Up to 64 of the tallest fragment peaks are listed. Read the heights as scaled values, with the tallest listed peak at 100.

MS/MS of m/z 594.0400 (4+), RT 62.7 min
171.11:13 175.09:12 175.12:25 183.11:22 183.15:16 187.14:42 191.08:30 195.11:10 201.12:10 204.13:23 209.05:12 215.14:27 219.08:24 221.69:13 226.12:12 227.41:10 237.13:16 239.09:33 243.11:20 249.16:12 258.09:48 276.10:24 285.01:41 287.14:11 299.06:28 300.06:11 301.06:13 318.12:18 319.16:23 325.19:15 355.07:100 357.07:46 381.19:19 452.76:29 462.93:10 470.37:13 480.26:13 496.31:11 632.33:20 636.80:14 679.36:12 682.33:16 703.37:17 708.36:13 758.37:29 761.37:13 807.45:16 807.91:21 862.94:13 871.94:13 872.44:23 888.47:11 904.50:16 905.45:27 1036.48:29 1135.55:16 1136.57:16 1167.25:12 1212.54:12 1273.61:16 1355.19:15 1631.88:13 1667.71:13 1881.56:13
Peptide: MSGLGGQGAVTAAHVMAMAANKDGK
Conf.: 99%
Mods: none | Mass error: -3.8 ppm | Matched intensity: 33% | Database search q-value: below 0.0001 | Protein: Pyruvate:ferredoxin oxidoreductase gamma subunit (porC, A0A0K2G9G6) | Protein positions: 10-34 | Species: Nitrospira moscoviensis | Measured neutral mass: 2372.131 Da
Peaks accounted for: 258.09 = b(3)-H2O, 191.08 = a(2), 1036.48 = y(10), 758.37 = y(15)++, 905.45 = y(9), 276.10 = b(3), 219.08 = b(2), 872.44 = y(18)++ 13C, 319.16 = y(3), 204.13 = y(2), 807.91 = y(16)++, 632.33 = y(6), 243.11 = int. GGQ, 703.37 = y(7), 1135.55 = y(11), 636.80 = y(12)++, 761.37 = b(17)-H2O++, 871.94 = y(18)++, 862.94 = y(18)-H2O++

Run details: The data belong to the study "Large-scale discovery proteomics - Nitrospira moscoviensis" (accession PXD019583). Biological source: Nitrospira moscoviensis. Sample details: run type: fraction series; strain: M-1; genome: NZ_CP011801.1; material: cells; medium: NOB mineral salts medium with nitrite; setting: membrane bioreactor, steady state; extract: soluble protein fraction, high pH reversed-phase fractionated; fraction: high pH fraction 8. Enzyme: trypsin. Mass spectrometer: Q Exactive.